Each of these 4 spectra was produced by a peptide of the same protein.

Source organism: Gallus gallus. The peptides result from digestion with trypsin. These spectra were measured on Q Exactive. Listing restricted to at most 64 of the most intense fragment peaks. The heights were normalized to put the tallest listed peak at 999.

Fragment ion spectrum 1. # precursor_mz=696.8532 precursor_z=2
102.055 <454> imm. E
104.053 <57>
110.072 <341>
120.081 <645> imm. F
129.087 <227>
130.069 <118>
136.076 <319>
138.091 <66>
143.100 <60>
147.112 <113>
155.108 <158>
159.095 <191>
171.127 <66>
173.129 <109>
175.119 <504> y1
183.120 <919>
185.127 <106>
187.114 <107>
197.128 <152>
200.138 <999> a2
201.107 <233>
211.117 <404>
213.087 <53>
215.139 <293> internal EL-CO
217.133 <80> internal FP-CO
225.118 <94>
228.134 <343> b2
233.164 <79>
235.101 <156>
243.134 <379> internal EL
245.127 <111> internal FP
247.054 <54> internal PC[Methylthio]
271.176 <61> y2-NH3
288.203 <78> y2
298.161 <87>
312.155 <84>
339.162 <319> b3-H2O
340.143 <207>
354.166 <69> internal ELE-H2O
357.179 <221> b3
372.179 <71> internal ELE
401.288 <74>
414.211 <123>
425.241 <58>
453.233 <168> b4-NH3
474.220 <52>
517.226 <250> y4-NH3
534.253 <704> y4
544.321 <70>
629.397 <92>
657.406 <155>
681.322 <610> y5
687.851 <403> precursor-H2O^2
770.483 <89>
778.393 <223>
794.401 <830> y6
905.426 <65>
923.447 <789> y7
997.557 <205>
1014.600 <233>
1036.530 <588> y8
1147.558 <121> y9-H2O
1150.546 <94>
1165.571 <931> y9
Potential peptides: {"QVELELFPC[Methylthio]LR": "very high"}

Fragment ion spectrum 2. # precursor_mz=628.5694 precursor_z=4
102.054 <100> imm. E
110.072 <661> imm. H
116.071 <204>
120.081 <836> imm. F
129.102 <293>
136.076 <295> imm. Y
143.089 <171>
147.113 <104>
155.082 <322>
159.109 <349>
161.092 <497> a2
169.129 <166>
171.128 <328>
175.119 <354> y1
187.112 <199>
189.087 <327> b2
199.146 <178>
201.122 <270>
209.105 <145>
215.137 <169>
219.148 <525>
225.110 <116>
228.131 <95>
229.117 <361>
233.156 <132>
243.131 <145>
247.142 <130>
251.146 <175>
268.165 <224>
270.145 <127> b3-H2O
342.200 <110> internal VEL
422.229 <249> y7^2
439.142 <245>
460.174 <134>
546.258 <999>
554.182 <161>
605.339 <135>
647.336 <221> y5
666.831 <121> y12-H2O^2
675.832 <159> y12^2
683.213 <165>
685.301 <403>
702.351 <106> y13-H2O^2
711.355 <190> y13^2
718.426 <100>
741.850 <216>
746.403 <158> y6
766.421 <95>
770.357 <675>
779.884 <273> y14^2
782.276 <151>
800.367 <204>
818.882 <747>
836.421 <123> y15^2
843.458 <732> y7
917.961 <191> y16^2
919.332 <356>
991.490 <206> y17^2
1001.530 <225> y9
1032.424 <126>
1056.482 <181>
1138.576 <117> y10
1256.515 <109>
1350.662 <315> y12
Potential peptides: {"TSVELFYLHAPDHGTPVEETLR": "very high"}

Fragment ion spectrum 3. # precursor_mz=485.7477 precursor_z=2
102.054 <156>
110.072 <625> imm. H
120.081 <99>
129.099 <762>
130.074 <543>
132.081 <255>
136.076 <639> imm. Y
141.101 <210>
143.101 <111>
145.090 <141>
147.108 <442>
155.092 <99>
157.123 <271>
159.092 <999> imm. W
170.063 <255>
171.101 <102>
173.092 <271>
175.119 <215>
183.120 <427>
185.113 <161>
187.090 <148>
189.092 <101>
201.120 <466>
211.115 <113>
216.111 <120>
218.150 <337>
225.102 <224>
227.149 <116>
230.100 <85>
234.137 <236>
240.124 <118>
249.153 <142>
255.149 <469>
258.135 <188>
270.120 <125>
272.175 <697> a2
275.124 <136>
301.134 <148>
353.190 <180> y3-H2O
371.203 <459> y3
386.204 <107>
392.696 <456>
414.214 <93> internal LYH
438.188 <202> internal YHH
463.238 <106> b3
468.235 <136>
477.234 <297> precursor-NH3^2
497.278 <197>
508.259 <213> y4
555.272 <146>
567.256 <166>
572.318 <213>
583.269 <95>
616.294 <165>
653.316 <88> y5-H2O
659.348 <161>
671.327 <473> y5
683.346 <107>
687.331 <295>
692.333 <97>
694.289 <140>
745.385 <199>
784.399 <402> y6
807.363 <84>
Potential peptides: {"WLYHHSK": "high"}

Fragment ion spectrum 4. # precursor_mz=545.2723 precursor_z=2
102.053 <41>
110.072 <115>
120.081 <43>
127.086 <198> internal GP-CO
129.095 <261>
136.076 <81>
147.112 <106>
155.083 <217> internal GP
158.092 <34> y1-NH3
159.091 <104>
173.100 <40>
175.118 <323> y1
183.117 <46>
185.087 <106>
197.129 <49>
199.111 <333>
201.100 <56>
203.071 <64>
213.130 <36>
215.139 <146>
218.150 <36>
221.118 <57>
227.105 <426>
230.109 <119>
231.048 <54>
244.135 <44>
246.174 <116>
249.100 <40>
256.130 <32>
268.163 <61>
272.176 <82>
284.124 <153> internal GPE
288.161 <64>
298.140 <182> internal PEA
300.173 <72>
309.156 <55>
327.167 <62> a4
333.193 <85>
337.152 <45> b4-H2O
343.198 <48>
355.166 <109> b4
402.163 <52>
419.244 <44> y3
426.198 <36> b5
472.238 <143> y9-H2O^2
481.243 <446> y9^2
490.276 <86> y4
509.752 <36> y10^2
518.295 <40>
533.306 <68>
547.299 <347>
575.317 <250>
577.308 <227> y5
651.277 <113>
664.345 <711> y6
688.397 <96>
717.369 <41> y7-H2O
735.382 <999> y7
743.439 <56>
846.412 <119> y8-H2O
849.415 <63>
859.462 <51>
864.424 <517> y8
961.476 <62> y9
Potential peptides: {"AGPEASSAMLR": "very high"}

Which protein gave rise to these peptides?
Aldo-keto reductase family 7 member A2 (AKR7A2, A0A8V0ZF25).

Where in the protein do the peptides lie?
AGPEASSAMLR (21-31), TSVELFYLHAPDHGTPVEETLR (100-121), QVELELFPCLR (173-183), WLYHHSK (265-271).

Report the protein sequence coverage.
Sequence coverage: 51/326 residues, 16%.